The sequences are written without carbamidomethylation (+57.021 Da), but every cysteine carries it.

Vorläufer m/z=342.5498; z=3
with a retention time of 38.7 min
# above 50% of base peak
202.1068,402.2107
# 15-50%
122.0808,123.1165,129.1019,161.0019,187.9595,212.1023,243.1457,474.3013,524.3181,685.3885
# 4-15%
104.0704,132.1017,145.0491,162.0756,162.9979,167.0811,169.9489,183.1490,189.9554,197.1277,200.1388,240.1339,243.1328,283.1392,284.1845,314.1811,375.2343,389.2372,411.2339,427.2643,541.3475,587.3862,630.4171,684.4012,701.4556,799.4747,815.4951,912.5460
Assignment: LPNAKIKEL
Est. probability: 90%
PTMs: none; Monoisotopic mass: 1024.6281 Da; Mass error: -0.5 ppm; Explained intensity: 15%; Bond coverage: 7 of 8; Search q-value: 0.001; Source protein: DNA repair protein REV1 (REV1, Q9UBZ9); Location: 95-103; Observed mass: 1024.628 Da
Explained peaks:
132.1017	y1
183.1490	a2
243.1328	y2-H2O
389.2372	y3
524.3181	b5
630.4171	y5
701.4556	y6
815.4951	y7
912.5460	y8

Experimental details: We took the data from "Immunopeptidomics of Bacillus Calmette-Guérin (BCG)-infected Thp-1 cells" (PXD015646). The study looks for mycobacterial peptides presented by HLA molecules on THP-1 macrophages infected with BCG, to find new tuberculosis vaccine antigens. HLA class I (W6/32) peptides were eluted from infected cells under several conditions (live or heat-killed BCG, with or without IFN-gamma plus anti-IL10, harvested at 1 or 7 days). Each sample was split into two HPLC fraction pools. Experimental condition: organism: Homo sapiens infected with Mycobacterium bovis BCG; strain: THP-1; material: macrophage-like cells (PMA-differentiated); treatment: infection with BCG-GFP; extract: HLA class I-bound peptides (W6/32 immunoprecipitation); fraction: pooled odd HPLC fractions. The spectra come from peptides that were not subjected to protease digestion. The peptides were measured on Orbitrap Fusion Lumos.